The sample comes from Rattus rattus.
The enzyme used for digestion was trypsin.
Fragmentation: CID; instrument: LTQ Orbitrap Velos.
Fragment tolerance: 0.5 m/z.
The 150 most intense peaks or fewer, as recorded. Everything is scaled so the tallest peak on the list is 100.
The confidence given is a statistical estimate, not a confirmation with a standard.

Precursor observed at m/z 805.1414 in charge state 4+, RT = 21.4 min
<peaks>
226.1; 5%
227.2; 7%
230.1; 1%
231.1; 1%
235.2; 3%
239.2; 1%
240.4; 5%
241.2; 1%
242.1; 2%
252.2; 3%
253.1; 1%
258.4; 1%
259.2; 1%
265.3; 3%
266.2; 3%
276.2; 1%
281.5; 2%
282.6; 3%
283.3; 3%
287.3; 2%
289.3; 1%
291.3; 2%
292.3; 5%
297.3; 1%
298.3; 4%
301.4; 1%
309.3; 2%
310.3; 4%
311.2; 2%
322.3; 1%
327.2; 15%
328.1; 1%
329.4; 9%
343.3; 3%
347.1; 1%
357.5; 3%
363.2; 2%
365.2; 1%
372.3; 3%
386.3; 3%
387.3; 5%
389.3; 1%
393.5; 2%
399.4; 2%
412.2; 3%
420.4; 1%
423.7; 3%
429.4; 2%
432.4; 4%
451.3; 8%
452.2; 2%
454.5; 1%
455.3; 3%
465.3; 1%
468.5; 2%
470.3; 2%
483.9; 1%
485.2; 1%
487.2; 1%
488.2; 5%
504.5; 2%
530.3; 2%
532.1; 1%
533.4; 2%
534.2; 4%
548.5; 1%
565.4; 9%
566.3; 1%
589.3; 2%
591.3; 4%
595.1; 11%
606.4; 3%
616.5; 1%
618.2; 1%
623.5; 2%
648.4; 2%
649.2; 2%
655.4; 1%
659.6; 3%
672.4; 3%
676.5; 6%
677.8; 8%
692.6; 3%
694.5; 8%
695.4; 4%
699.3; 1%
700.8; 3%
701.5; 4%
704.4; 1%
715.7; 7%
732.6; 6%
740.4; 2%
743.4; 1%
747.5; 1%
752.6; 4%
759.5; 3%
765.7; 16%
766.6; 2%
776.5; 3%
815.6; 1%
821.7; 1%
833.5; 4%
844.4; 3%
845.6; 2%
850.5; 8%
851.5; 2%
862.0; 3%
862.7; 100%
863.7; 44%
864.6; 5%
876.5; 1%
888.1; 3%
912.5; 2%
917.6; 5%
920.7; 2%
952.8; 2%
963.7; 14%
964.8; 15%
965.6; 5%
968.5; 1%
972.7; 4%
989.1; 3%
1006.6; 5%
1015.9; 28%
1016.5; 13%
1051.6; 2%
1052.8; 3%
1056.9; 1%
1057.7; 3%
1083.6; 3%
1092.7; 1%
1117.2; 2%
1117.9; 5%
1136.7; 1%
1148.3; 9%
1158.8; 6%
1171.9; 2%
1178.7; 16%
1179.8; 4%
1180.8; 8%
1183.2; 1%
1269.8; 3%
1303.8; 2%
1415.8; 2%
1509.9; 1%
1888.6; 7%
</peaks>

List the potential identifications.
1. [iTRAQ8plex]-M[Oxidation]QVDQEEPHTEEQQPQTPAENK[iTRAQ8plex] [0.99]

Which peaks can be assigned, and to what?
565.4 → y2
694.5 → y3
765.7 → y4
862.7 → y5
963.7 → y6
595.1 → y8²⁺
1180.8 → b7
1015.9 → b14²⁺
1178.7 → b17²⁺
676.5 → y3-H2O
776.5 → b4-H2O
566.3 → y2 13C
695.4 → y3 13C
766.6 → y4 13C
863.7 → y5 13C

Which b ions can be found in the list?
b7, b14 and b17.

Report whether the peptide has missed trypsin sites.
Zero.

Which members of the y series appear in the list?
y2, y3, y4, y5, y6 and y8.